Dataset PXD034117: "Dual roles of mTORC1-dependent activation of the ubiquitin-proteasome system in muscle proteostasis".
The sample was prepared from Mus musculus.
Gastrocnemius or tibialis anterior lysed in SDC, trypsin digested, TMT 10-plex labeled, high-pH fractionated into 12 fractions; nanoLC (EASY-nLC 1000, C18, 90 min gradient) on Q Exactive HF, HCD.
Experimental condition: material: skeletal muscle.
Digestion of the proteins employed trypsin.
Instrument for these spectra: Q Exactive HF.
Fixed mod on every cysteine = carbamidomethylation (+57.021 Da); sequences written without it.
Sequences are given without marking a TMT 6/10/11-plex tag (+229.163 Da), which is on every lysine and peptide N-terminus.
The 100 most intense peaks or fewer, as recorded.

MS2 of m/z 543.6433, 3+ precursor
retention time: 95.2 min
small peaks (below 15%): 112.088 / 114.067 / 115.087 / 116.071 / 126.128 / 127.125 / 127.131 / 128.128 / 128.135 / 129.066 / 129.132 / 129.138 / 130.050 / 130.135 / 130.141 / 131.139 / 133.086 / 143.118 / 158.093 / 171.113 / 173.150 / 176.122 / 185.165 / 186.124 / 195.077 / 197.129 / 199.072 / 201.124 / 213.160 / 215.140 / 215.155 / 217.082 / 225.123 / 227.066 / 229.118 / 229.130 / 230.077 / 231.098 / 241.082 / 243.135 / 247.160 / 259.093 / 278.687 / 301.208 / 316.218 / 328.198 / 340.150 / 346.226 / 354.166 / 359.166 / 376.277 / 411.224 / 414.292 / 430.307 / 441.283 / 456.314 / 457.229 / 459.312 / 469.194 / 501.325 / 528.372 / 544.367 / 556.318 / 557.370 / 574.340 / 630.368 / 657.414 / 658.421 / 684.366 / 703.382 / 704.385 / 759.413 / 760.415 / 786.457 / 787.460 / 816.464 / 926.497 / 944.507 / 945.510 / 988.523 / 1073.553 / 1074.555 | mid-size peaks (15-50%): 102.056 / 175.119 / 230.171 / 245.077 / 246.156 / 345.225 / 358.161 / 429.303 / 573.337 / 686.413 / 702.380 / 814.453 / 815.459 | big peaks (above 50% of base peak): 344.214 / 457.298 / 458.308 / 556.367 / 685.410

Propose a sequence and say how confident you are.
NIVEEIEDLVAR
Confidence: 0.99

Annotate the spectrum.
m/z 102.056: imm. E
m/z 112.088: imm. R-NH3
m/z 126.128: reporter
m/z 127.125: reporter
m/z 127.131: reporter
m/z 128.128: reporter
m/z 128.135: reporter
m/z 129.132: reporter
m/z 129.138: reporter
m/z 130.135: reporter
m/z 130.141: reporter
m/z 131.139: reporter
m/z 143.118: int. VA-CO
m/z 158.093: y(1)-NH3
m/z 171.113: int. VA
m/z 175.119: y(1)
m/z 176.122: y(1) isotope
m/z 185.165: int. IV-CO
m/z 201.124: int. VE-CO
m/z 213.160: int. IV
m/z 215.140: int. EI-CO
m/z 217.082: int. ED-CO
m/z 225.123: int. EI-H2O
m/z 227.066: int. ED-H2O
m/z 229.118: int. VE
m/z 229.130: y(2)-NH3
m/z 230.171: cleaved tag
m/z 231.098: int. EE-CO
m/z 241.082: int. EE-H2O
m/z 243.135: int. EI
m/z 245.077: int. ED
m/z 246.156: y(2)
m/z 247.160: y(2) isotope
m/z 259.093: int. EE
m/z 316.218: a(1)
m/z 328.198: y(3)-NH3
m/z 340.150: int. VEE-H2O
m/z 344.214: b(1)
m/z 345.225: y(3)
m/z 346.226: y(3) isotope
m/z 358.161: int. VEE
m/z 359.166: int. VEE isotope
m/z 429.303: a(2)
m/z 430.307: a(2) isotope
m/z 441.283: y(4)-NH3
m/z 457.229: int. EDLV
m/z 457.298: b(2)
m/z 458.308: y(4)
m/z 459.312: y(4) isotope
m/z 528.372: a(3)
m/z 556.367: b(3)
m/z 557.370: b(3) isotope
m/z 573.337: y(5)
m/z 574.340: y(5) isotope
m/z 657.414: a(4)
m/z 658.421: a(4) isotope
m/z 684.366: y(6)-H2O
m/z 685.410: b(4)
m/z 686.413: b(4) isotope
m/z 702.380: y(6)
m/z 703.382: y(6) isotope
m/z 704.385: y(6) 2nd isotope
m/z 786.457: a(5)
m/z 787.460: a(5) isotope
m/z 814.453: b(5)
m/z 815.459: b(5) isotope
m/z 816.464: b(5) 2nd isotope
m/z 926.497: y(8)-H2O
m/z 944.507: y(8)
m/z 945.510: y(8) isotope
m/z 1073.553: y(9)
m/z 1074.555: y(9) isotope

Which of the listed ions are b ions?
b1, b2, b3, b4 and b5.

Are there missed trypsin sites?
Zero missed sites.